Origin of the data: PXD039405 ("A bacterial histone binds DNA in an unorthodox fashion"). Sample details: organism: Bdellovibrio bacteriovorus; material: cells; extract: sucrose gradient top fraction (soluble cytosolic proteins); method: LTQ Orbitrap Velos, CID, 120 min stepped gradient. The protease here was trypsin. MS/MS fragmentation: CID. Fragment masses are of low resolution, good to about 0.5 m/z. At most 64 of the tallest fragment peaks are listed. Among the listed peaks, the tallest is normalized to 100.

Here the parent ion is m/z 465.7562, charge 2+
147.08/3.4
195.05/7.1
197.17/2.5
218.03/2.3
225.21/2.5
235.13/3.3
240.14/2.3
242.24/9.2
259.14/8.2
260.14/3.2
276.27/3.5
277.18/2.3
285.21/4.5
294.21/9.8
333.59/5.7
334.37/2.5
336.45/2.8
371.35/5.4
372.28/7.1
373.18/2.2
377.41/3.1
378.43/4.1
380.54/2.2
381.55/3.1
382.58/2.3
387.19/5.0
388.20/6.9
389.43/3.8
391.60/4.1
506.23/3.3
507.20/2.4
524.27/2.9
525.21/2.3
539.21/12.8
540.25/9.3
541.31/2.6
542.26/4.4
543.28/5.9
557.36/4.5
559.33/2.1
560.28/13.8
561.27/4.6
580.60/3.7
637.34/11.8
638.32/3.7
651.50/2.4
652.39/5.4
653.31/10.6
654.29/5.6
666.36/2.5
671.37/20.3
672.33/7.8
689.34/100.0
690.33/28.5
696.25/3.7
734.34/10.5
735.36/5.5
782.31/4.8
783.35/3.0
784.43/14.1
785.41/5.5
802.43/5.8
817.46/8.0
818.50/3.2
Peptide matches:
1. LKEEHFK [leaning, 70%]
2. something else [doubtful, 30%]
Fragment assignments: 689.34 (y5), 690.33 (y5 13C), 671.37 (y5-H2O), 784.43 (b6), 560.28 (y4), 637.34 (b5), 294.21 (y2), 242.24 (b2), 817.46 (y6), 543.28 (y4-NH3), 785.41 (b6 13C), 371.35 (b3), 561.27 (y4 13C), 542.26 (y4-H2O), 638.32 (b5 13C), 147.08 (y1), 818.50 (y6 13C), 225.21 (b2-NH3)